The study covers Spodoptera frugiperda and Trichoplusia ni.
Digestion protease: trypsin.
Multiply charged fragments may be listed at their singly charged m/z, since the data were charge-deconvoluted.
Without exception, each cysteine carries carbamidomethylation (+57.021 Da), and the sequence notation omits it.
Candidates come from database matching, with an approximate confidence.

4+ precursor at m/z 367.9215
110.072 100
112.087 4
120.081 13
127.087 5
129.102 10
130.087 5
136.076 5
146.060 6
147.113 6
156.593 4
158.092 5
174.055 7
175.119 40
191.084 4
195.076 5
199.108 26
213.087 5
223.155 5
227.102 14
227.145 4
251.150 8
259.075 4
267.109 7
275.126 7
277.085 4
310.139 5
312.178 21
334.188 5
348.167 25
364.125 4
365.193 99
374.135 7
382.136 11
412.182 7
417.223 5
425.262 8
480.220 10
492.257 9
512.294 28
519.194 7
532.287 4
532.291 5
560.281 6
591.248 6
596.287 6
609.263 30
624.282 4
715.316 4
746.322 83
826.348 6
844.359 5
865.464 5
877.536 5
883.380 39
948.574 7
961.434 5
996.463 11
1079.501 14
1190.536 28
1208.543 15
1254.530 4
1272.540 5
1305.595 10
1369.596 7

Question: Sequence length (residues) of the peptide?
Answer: Residues: 11.

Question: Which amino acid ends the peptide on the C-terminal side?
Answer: That is arginine (R).

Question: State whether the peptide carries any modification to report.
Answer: Reportable modification: yes; oxidation on M4 and oxidation to kynurenine on W10.

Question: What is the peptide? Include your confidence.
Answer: VPEM(ox)LHHEDW(kyn)R, probability 90%

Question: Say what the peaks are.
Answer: {"H immonium": 110.07, "R-NH3 immonium": 112.09, "y1-NH3": 158.09, "y1": 175.12, "int PE-CO": 199.11, "int LH-CO": 223.16, "int PE": 227.10, "int LH": 251.15, "int EM(ox)-H2O": 259.08, "int HE": 267.11, "int HH": 275.13, "int EM(ox)": 277.09, "y2-NH3": 348.17, "int HED-H2O": 364.13, "y2": 365.19, "int PEM(ox)": 374.14, "int HED": 382.14, "y3": 480.22, "int HHED": 519.19, "y4-H2O": 591.25, "y4": 609.26, "int PEM(ox)LH": 624.28, "y5": 746.32, "y6": 883.38, "y7": 996.46, "y8-CH4SO": 1079.50, "y9-CH4SO": 1208.54, "y9-H2O": 1254.53, "y9": 1272.54, "y10-CH4SO": 1305.60, "y10": 1369.60}

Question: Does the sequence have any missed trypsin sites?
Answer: It has none.

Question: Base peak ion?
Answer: m/z 110.072 represents H immonium, namely the immonium ion of histidine.

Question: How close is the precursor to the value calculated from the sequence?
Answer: Theoretical m/z 367.9214; mass error +0.3 ppm.